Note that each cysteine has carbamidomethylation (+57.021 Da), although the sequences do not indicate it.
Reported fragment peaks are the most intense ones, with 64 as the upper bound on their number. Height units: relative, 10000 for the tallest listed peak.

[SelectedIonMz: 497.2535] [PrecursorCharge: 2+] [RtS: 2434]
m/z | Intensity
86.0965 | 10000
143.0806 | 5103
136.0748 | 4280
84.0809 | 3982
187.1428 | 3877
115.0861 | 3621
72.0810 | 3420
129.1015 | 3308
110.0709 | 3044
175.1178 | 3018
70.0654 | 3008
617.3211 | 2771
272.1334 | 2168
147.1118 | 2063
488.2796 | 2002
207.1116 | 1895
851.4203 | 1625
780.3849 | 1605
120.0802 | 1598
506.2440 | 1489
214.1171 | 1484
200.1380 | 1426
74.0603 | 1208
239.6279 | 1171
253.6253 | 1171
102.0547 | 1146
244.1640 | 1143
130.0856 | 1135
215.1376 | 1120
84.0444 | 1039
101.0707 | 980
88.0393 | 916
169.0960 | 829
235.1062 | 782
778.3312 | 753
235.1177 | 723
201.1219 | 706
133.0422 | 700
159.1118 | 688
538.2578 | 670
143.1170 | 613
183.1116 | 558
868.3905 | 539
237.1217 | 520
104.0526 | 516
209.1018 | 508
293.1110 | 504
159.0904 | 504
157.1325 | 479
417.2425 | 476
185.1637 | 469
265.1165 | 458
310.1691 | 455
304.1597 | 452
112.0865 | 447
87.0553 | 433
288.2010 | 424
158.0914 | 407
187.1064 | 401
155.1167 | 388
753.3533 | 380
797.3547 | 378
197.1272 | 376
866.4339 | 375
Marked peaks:
175.12,y_1
304.16,y_2
417.24,y_3
488.28,y_4
617.32,y_5
780.38,y_6
851.42,y_7
143.08,b_2
214.12,b_3
158.09,y_1-17
115.09,a_2
84.04,imm E-18
86.10,imm L/I
102.05,imm E
112.09,imm R-17
136.07,imm Y
Candidate: AAAYEALER
How sure: 99%
Chemical formula: C43H68N12O15
Theoretical neutral mass: 992.4927 Da
Error: -0.3 ppm
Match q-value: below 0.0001
Neutral mass: 992.492 Da
Order not shown by the fragments: none
Probably mixed in: RDPHLACVAYER (3+, m/z 496.25): b_2 272.13, b_4 506.24, y_4 538.26, y_6 797.35, y_7 868.39

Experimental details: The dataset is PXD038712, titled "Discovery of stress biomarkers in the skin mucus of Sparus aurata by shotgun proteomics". Taxon: Sparus aurata. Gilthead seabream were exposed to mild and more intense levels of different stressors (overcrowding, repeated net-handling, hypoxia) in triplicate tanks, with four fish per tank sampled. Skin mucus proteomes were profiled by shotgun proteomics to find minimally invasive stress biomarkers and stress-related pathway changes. Recorded for this sample: material: skin mucus; treatment: hypoxia. Digestion protease: trypsin. The instrument used was Q Exactive.